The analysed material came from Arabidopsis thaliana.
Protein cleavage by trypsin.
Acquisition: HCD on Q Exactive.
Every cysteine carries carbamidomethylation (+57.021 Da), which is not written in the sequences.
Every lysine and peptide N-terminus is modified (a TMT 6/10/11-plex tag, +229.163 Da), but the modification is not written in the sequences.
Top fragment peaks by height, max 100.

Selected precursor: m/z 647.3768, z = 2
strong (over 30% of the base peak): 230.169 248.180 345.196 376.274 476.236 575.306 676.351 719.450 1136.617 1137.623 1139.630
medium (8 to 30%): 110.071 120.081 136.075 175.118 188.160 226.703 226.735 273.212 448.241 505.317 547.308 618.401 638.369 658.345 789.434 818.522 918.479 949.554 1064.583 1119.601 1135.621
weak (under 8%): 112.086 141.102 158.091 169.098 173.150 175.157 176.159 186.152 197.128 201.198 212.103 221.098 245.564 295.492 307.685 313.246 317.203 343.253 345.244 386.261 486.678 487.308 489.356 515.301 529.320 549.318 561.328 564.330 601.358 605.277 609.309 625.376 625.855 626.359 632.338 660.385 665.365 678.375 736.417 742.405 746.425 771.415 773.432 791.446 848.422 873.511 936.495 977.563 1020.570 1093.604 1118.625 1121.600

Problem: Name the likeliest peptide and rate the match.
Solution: DMVTLEK
Estimated confidence: 99%

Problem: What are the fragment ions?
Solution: {"tag ion": 230.169, "a(1)": 317.203, "b(1)": 345.196, "y(1)": 376.274, "a(2)": 448.241, "b(2)": 476.236, "y(2)-H2O": 487.308, "y(2)": 505.317, "a(3)": 547.308, "b(3)": 575.306, "y(3)": 618.401, "prec-H2O++": 638.369, "b(4)-H2O": 658.345, "b(4)": 676.351, "y(4)": 719.450, "b(5)": 789.434, "y(5)": 818.522, "b(6)": 918.479, "y(6)": 949.554}

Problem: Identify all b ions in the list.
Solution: b1, b2, b3, b4, b5 and b6.

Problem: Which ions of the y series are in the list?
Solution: y1, y2, y3, y4, y5 and y6.

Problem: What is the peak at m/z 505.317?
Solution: The peak at m/z 505.317 belongs to y(2), i.e. the last 2 residues (EK), charge 1+.